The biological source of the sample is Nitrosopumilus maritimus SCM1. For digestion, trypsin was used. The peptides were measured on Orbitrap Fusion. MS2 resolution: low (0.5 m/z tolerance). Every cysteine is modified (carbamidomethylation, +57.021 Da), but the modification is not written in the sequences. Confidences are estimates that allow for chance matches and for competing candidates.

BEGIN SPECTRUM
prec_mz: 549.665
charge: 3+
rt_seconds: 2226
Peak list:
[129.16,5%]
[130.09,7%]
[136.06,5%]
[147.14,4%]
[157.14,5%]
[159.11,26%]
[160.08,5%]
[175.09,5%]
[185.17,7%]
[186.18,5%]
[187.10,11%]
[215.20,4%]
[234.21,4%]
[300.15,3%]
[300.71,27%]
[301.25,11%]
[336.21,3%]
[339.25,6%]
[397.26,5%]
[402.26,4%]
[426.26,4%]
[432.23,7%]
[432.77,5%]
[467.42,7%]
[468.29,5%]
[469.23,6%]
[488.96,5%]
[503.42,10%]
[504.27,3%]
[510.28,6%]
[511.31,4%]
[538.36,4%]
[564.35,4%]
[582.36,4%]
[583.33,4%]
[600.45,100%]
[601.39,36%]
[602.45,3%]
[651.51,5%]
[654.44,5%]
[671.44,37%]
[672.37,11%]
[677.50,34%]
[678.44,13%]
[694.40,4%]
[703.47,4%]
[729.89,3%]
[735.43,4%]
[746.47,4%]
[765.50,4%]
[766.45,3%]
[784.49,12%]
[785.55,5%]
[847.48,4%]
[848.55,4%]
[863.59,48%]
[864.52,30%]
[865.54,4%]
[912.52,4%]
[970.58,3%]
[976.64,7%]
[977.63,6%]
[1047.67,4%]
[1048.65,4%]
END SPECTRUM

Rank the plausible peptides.
* KPQLPLWLAPTQVR, probability 99%

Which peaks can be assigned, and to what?
600.45 y5
863.59 b7
671.44 y6
601.39 y5+i
677.50 b6
864.52 b7+i
300.71 y5^2
159.11 imm W
678.44 b6+i
784.49 y7
672.37 y6+i
503.42 y4
976.64 b8
467.42 b4
339.25 b6^2
785.55 y7+i
157.14 y1-H2O
488.96 b8^2
175.09 y1
654.44 y6-NH3
402.26 y3
1047.67 b9
234.21 b4^2
970.58 y8
504.27 y4+i